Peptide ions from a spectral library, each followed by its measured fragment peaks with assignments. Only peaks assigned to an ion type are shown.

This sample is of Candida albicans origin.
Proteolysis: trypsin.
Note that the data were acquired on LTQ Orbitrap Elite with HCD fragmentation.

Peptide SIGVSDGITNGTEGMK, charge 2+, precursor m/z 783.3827
129.103	57 "y1-H2O+"
130.087	8 "y1-NH3+"
147.114	19 "y1+"
157.098	15 "GV internal"
171.114	4 "IG internal"
173.130	100 "a2+"
187.145	5 "IT-CO internal"
197.129	9 "IT-H2O internal"
201.125	48 "b2+"
215.140	5 "IT internal"
226.120	5 "GVS-H2O internal"
242.078	5 "SDG-H2O internal"
244.130	8 "GVS internal"
258.146	65 "b3+"
260.089	9 "SDG internal"
329.220	17 "a4+"
335.177	10 "y3+"
357.220	4 "b4+"
464.220	7 "y4+"
565.266	5 "y5+"
622.289	14 "y6+"
736.331	12 "y7+"
837.383	34 "y8+"
950.465	5 "y9+"
1007.488	19 "y10+"
1122.518	11 "y11+"
1191.539	5 "y12-H2O+"
1192.532	6 "y12-NH3+"
1209.550	39 "y12+"
1365.641	15 "y14+"
How sure: 99%